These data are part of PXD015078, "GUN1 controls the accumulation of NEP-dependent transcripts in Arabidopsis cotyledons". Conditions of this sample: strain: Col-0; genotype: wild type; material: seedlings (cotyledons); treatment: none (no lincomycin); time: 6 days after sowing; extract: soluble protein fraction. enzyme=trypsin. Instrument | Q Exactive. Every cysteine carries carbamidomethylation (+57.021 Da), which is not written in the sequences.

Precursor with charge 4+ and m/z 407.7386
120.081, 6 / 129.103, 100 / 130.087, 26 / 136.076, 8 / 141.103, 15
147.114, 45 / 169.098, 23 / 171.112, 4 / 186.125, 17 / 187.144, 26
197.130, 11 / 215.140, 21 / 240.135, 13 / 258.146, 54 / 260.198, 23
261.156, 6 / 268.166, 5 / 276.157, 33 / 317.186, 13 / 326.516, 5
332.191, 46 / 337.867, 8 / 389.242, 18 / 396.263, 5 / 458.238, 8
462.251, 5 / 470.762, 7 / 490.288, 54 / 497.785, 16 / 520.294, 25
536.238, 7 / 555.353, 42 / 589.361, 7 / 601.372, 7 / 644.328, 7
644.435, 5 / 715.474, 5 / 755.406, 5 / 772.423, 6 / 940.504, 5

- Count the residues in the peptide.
  It has 14 residues.

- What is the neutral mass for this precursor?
  Take the m/z, subtract 1.00728, multiply what remains by 4, and you get 1626.925 Da.

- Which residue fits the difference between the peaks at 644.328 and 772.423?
  Here the gap is 128.095, a match for lysine (K) with its residue mass of 128.095.

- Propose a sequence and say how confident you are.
  1. KKEEEKPAVVTIEK | 99%

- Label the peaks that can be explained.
  129.10 [b(2)++], 130.09 [y(1)-NH3], 141.10 [int(PA-CO)], 147.11 [y(1)], 169.10 [int(PA)], 171.11 [int(AV)], 187.14 [int(TI-CO)], 197.13 [int(TI-H2O)], 215.14 [int(TI)], 258.15 [b(4)++], 268.17 [int(PAV)], 276.16 [y(2)], 389.24 [y(3)], 396.26 [int(KPAV)], 462.25 [b(8)-NH3++], 470.76 [b(8)++], 490.29 [y(4)], 520.29 [b(9)++], 589.36 [y(5)], 644.33 [b(5)], 755.41 [b(6)-NH3], 772.42 [b(6)], 940.50 [b(8)]

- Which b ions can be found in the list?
  b2, b4, b5, b6, b8 and b9.

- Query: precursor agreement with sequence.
  The m/z calculates to 407.7371, so the error is +3.7 ppm.

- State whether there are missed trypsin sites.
  The chain stayed uncut after K1 and K2, which makes 2.

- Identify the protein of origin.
  Patellin-2 (PATL2, Q56ZI2), residues 301 to 314; it is shared, with other genes numbering 3.